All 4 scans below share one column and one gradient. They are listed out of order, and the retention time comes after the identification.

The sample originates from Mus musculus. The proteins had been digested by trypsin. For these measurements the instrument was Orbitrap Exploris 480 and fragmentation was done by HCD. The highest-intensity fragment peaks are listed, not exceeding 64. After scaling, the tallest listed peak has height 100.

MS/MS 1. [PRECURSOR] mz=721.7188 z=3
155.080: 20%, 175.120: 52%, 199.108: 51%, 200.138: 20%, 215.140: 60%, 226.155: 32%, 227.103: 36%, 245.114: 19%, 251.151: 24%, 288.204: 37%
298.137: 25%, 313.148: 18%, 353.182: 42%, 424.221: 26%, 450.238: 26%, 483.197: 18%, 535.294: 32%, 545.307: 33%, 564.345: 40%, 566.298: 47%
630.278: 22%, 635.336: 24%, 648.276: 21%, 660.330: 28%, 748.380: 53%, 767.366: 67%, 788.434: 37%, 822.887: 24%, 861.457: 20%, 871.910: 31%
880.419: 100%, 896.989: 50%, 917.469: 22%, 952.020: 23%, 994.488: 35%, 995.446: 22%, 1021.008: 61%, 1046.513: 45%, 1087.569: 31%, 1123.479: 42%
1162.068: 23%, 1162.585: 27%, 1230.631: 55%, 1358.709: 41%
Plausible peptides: {"ELQALLHQAIEEKDQEIR": 0.99}
Fragment ions:
155.080: 20% none, 175.120: 52% y1, 199.108: 51% none, 200.138: 20% none, 215.140: 60% a2, 226.155: 32% none, 227.103: 36% none, 245.114: 19% none, 251.151: 24% int LH, 288.204: 37% y2
298.137: 25% none, 313.148: 18% none, 353.182: 42% b3-H2O, 424.221: 26% b4-H2O, 450.238: 26% y7-H2O²⁺, 483.197: 18% none, 535.294: 32% none, 545.307: 33% y4, 564.345: 40% none, 566.298: 47% none
630.278: 22% none, 635.336: 24% none, 648.276: 21% none, 660.330: 28% y5, 748.380: 53% y12²⁺, 767.366: 67% none, 788.434: 37% y6, 822.887: 24% none, 861.457: 20% y14²⁺, 871.910: 31% none
880.419: 100% none, 896.989: 50% y15²⁺, 917.469: 22% y7, 952.020: 23% y16-H2O²⁺, 994.488: 35% none, 995.446: 22% none, 1021.008: 61% none, 1046.513: 45% y8, 1087.569: 31% none, 1123.479: 42% none
1162.068: 23% none, 1162.585: 27% none, 1230.631: 55% y10, 1358.709: 41% y11
RT: 93.3 min

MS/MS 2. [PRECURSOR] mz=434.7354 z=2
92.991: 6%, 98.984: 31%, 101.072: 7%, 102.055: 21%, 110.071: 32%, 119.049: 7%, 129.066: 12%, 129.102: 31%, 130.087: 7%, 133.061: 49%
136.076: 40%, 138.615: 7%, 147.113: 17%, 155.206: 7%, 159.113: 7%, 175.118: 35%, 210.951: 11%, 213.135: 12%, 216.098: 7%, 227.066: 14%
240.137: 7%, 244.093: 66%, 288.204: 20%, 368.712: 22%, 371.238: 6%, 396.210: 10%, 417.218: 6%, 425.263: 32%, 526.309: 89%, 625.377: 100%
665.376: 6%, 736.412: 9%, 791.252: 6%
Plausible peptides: {"NEISHLR": 0.95}
Fragment ions:
92.991: 6% none, 98.984: 31% none, 101.072: 7% none, 102.055: 21% imm(E), 110.071: 32% imm(H), 119.049: 7% none, 129.066: 12% none, 129.102: 31% none, 130.087: 7% none, 133.061: 49% none
136.076: 40% none, 138.615: 7% none, 147.113: 17% none, 155.206: 7% none, 159.113: 7% none, 175.118: 35% y1, 210.951: 11% none, 213.135: 12% none, 216.098: 7% a2, 227.066: 14% b2-NH3
240.137: 7% none, 244.093: 66% b2, 288.204: 20% y2, 368.712: 22% y6-H2O²⁺, 371.238: 6% none, 396.210: 10% none, 417.218: 6% none, 425.263: 32% y3, 526.309: 89% none, 625.377: 100% y5
665.376: 6% none, 736.412: 9% y6-H2O, 791.252: 6% none
RT: 35.4 min

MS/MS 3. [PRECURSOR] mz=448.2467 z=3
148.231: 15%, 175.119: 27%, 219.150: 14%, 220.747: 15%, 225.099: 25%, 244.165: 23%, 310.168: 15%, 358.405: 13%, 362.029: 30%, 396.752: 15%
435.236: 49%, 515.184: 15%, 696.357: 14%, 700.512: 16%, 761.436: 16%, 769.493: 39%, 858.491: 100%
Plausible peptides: {"LFSHPNIVPYR": 0.99}
Fragment ions:
148.231: 15% none, 175.119: 27% y1, 219.150: 14% none, 220.747: 15% none, 225.099: 25% int SH, 244.165: 23% none, 310.168: 15% none, 358.405: 13% none, 362.029: 30% none, 396.752: 15% none
435.236: 49% y3, 515.184: 15% none, 696.357: 14% b6, 700.512: 16% none, 761.436: 16% y6, 769.493: 39% none, 858.491: 100% y7
RT: 73.9 min

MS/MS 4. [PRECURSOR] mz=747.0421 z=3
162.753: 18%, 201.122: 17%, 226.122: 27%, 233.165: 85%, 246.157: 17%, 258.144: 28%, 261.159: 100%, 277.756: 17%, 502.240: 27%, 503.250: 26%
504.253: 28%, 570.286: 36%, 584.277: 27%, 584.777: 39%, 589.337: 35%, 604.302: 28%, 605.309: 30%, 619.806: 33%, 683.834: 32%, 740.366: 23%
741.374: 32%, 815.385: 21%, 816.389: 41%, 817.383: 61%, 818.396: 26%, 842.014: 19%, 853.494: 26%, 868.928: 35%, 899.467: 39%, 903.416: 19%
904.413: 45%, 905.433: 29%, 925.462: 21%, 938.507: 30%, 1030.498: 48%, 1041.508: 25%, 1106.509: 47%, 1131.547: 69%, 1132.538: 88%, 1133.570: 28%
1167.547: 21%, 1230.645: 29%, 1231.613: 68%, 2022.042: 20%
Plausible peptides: {"SGLLQRDEMHAQLQELENK": 0.99}
Fragment ions:
162.753: 18% none, 201.122: 17% none, 226.122: 27% none, 233.165: 85% none, 246.157: 17% none, 258.144: 28% b3, 261.159: 100% y2, 277.756: 17% none, 502.240: 27% none, 503.250: 26% none
504.253: 28% none, 570.286: 36% none, 584.277: 27% b10²⁺, 584.777: 39% b10²⁺ 13C, 589.337: 35% none, 604.302: 28% none, 605.309: 30% y10²⁺, 619.806: 33% b11²⁺, 683.834: 32% b12²⁺, 740.366: 23% b13²⁺
741.374: 32% p-NH3³⁺, 815.385: 21% none, 816.389: 41% none, 817.383: 61% none, 818.396: 26% none, 842.014: 19% none, 853.494: 26% none, 868.928: 35% b15²⁺, 899.467: 39% b8, 903.416: 19% none
904.413: 45% none, 905.433: 29% none, 925.462: 21% b16²⁺, 938.507: 30% none, 1030.498: 48% b9, 1041.508: 25% none, 1106.509: 47% none, 1131.547: 69% none, 1132.538: 88% none, 1133.570: 28% none
1167.547: 21% b10, 1230.645: 29% none, 1231.613: 68% none, 2022.042: 20% none
RT: 78.6 min